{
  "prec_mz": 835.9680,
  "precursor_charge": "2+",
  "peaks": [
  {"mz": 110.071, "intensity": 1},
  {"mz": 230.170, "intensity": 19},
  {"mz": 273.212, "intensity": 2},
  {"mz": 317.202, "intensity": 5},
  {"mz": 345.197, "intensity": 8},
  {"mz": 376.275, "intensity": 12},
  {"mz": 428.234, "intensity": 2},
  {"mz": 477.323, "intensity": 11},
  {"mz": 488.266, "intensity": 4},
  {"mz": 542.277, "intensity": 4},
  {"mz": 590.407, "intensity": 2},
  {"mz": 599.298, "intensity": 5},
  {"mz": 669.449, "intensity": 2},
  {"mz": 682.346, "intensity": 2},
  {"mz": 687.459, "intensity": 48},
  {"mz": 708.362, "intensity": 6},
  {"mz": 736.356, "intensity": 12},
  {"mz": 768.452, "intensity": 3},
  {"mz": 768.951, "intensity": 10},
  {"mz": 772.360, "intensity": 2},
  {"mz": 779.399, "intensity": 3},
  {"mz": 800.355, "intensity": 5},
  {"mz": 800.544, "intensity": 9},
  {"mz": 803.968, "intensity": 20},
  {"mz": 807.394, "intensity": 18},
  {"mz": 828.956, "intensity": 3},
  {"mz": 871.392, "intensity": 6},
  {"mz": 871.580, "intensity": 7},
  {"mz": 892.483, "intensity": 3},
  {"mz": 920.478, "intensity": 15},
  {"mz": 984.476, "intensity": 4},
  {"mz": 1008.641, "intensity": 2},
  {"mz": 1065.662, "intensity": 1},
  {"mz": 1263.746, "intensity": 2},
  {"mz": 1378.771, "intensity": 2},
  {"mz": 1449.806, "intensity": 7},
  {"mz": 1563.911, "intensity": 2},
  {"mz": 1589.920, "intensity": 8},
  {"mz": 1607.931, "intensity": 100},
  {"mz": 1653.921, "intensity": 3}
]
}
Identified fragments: 376.275 (y(1)), 477.323 (y(2)), 590.407 (y(3)), 687.459 (y(4)), 800.544 (y(5)), 871.580 (y(6)), 1008.641 (y(7)), 1065.662 (y(8)), 345.197 (b(1)), 800.355 (b(5)), 871.392 (b(6)), 984.476 (b(7)), 669.449 (y(4)-H2O), 428.234 (b(2)-CH4SO), 542.277 (b(3)-CH4SO), 599.298 (b(4)-CH4SO), 736.356 (b(5)-CH4SO), 807.394 (b(6)-CH4SO), 920.478 (b(7)-CH4SO), 317.202 (a(1)), 772.360 (a(5)), 803.968 (precursor-CH4SO++), 110.071 (Imm-H), 230.170 (whole tag)
Suggested sequence: [+229.1629]-DM[+15.9949]NGHALPLTK[+229.1629] (confident, 99%)
Modified residues: a TMT 6/10/11-plex tag on the N-terminus, oxidation on M2 and a TMT 6/10/11-plex tag on K11; Elemental formula: C67[13C]8H125N17[15N]2O21S; Monoisotopic mass: 1669.9227 Da; Intensity explained: 58%; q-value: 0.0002; Observed mass: 1669.921 Da

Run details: The sample was taken from Staphylococcus aureus. The sample: tmt mix: ticagrelor doses and temperatures (2D thermal proteome profiling). Protease for the digest: trypsin. Note that the instrument was Q Exactive.